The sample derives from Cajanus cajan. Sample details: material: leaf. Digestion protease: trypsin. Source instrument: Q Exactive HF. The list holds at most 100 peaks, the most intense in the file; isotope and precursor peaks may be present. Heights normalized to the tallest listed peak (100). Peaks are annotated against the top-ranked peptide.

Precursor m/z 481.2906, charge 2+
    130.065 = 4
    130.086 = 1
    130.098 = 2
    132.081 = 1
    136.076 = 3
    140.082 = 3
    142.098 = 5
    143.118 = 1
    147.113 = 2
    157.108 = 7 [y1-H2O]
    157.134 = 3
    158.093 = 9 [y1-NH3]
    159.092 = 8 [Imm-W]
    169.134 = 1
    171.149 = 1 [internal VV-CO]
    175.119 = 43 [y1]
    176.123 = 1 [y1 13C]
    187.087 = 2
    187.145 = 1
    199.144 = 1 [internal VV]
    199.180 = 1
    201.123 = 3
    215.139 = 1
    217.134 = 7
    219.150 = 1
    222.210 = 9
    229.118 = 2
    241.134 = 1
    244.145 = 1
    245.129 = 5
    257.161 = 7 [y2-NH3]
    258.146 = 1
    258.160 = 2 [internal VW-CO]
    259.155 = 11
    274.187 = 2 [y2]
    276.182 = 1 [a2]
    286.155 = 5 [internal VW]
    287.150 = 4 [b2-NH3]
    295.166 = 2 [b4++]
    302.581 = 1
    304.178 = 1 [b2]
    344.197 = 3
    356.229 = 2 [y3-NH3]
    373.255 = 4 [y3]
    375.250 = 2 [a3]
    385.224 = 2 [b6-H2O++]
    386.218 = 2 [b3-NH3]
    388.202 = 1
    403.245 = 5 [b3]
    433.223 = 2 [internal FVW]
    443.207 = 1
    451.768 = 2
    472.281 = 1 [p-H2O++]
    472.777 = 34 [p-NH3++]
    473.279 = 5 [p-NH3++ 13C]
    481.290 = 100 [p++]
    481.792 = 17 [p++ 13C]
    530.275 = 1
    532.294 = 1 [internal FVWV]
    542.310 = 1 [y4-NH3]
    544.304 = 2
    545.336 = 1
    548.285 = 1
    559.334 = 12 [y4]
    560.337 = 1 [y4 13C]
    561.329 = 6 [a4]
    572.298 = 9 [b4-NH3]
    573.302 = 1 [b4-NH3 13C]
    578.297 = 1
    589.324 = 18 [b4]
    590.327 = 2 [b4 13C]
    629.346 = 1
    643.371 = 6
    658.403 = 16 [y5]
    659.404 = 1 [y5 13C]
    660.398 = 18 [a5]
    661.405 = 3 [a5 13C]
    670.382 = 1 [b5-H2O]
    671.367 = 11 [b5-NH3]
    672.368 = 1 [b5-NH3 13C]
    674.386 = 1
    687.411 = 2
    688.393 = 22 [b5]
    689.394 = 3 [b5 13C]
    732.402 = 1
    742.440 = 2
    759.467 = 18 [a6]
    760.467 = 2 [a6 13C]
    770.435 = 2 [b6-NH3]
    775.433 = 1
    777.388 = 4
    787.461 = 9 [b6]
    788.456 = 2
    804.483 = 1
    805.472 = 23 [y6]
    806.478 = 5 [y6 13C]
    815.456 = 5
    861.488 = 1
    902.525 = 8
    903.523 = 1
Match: RFVWVVR (confidence 0.99)
Modifications: none; Chemical formula: C47H72N14O8; Calculated monoisotopic mass: 960.5658 Da; From protein: Glycosyltransferase (KK1_028154, A0A151S5H7); Protein positions: 303-309; Precursor neutral mass: 960.567 Da; Order not shown by the fragments: none